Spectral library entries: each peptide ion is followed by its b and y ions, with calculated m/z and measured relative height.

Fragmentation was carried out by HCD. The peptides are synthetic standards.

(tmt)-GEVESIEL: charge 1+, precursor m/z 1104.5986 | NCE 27
<pre>
• (287.192, 50) <b1>
• (416.234, 290) <b2>
• (515.303, 400) <b3>
• (644.345, 729) <b4>
• (731.377, 679) <b5>
• (844.461, 999) <b6>
• (973.504, 989) <b7>
</pre>

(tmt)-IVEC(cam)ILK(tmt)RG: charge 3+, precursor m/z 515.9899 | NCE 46
<pre>
• (232.140, 110) <y2>
• (295.203, 20) <y3(2+)>
• (343.254, 639) <b1>
• (351.745, 30) <y4(2+)>
• (408.287, 30) <y5(2+)>
• (442.323, 579) <b2>
• (488.302, 70) <y6(2+)>
• (552.823, 50) <y7(2+)>
• (571.365, 999) <b3>
• (589.398, 90) <y3>
• (602.358, 190) <y8(2+)>
• (702.482, 90) <y4>
• (731.396, 539) <b4>
• (815.566, 60) <y5>
• (844.480, 170) <b5>
• (957.564, 70) <b6>
• (975.597, 170) <y6>
• (1104.640, 160) <y7>
• (1203.708, 140) <y8>
</pre>

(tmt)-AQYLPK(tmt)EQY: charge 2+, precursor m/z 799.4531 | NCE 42
<pre>
• (182.081, 20) <y1>
• (301.207, 509) <b1>
• (429.266, 999) <b2>
• (580.366, 30) <b6(2+)>
• (592.329, 619) <b3>
• (644.887, 10) <b7(2+)>
• (705.413, 240) <b4>
• (796.440, 40) <y4>
• (893.493, 230) <y5>
• (1006.577, 30) <y6>
</pre>

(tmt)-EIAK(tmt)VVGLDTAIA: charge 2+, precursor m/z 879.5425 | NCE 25
<pre>
• (359.213, 20) <b1>
• (472.297, 20) <b2>
• (549.868, 80) <b6(2+)>
• (578.379, 30) <b7(2+)>
• (634.921, 70) <b8(2+)>
• (692.434, 320) <b9(2+)>
• (742.958, 130) <b10(2+)>
• (778.477, 639) <b11(2+)>
• (835.019, 999) <b12(2+)>
• (900.592, 10) <b4>
• (999.660, 20) <b5>
• (1098.729, 30) <b6>
</pre>

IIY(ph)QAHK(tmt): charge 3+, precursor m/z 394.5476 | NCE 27
<pre>
• (227.175, 30) <b2>
• (257.171, 80) <y2(2+)>
• (292.690, 60) <y3(2+)>
• (356.719, 50) <y4(2+)>
• (376.276, 180) <y1>
• (478.234, 999) <y5(2+)>
• (513.335, 140) <y2>
• (534.776, 879) <y6(2+)>
• (584.372, 110) <y3>
• (712.430, 30) <y4>
</pre>

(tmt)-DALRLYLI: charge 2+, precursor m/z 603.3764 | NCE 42
<pre>
• (132.102, 182) <y1>
• (245.186, 295) <y2>
• (343.213, 954) <b4(2+)>
• (345.197, 613) <b1>
• (399.755, 204) <b5(2+)>
• (416.234, 885) <b2>
• (481.287, 431) <b6(2+)>
• (529.318, 704) <b3>
• (537.829, 159) <b7(2+)>
• (677.434, 136) <y5>
• (685.419, 68) <b4>
• (790.519, 45) <y6>
• (861.556, 999) <y7>
</pre>

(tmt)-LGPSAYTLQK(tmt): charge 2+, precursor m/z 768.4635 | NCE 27
<pre>
• (343.254, 999) <b1>
• (376.276, 480) <y1>
• (400.276, 569) <b2>
• (497.328, 20) <b3>
• (504.334, 360) <y2>
• (568.829, 40) <y8(2+)>
• (584.361, 120) <b4>
• (597.340, 100) <y9(2+)>
• (617.418, 210) <y3>
• (655.398, 240) <b5>
• (718.466, 360) <y4>
• (818.461, 240) <b6>
• (881.529, 310) <y5>
• (919.509, 170) <b7>
• (952.567, 110) <y6>
• (1032.593, 200) <b8>
• (1039.599, 60) <y7>
• (1136.651, 430) <y8>
• (1160.651, 270) <b9>
• (1193.673, 839) <y9>
</pre>

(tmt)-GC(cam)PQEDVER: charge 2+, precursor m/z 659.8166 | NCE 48
<pre>
• (175.119, 999) <y1>
• (287.192, 320) <b1>
• (304.162, 70) <y2>
• (403.230, 639) <y3>
• (447.222, 919) <b2>
• (518.257, 140) <y4>
• (544.275, 30) <b3>
• (672.334, 150) <b4>
• (801.376, 80) <b5>
• (872.411, 120) <y7>
• (916.403, 270) <b6>
</pre>

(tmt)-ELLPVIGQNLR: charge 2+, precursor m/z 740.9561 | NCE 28
<pre>
• (175.119, 150) <y1>
• (288.203, 40) <y2>
• (359.213, 350) <b1>
• (402.246, 20) <y3>
• (448.769, 10) <y8(2+)>
• (472.297, 460) <b2>
• (585.381, 999) <b3>
• (587.326, 110) <y5>
• (682.434, 20) <b4>
• (700.410, 70) <y6>
• (781.502, 180) <b5>
• (799.478, 30) <y7>
• (894.586, 130) <b6>
• (896.531, 909) <y8>
• (1009.615, 180) <y9>
• (1079.666, 30) <b8>
• (1122.699, 180) <y10>
• (1193.709, 20) <b9>
• (1306.793, 60) <b10>
</pre>

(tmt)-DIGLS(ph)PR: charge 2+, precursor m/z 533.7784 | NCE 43
<pre>
• (175.119, 939) <y1>
• (272.172, 999) <y2>
• (345.197, 659) <b1>
• (458.281, 280) <b2>
• (515.303, 669) <b3>
• (628.387, 190) <b4>
</pre>